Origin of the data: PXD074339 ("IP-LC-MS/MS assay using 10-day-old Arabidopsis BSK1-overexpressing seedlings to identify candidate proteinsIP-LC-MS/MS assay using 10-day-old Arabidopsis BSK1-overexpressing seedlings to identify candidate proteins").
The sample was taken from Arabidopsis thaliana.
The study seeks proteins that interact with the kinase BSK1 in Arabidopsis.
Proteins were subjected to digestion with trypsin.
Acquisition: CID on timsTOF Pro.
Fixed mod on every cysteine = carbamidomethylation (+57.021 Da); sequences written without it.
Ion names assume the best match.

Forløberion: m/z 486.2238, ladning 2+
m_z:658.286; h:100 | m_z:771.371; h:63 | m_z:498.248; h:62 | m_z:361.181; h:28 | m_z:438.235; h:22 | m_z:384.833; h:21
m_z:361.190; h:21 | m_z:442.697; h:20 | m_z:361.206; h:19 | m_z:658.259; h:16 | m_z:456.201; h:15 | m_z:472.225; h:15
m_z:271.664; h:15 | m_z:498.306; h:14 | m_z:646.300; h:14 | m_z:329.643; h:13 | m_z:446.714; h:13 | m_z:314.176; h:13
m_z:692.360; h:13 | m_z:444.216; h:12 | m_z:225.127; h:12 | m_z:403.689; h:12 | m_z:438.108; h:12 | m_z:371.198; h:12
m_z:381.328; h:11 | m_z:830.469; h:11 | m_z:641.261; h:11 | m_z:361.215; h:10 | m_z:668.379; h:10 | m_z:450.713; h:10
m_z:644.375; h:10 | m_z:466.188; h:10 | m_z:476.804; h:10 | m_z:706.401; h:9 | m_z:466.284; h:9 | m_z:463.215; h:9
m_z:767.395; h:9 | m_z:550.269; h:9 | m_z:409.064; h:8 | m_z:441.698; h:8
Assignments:
314.176: b3
329.643: y5++
361.181: y3
441.698: y7-H2O++
450.713: y7++
456.201: b4-H2O
498.248: y4
641.261: y5-NH3
658.286: y5
771.371: y6
Sequence: AELCHGER - 0.99
Chemical formula: C38H62N14O14S
Precursor error: +4.1 ppm
Share of listed intensity explained: 46%
Backbone bonds with an ion: 5 of 7
Precursor neutral mass: 970.433 Da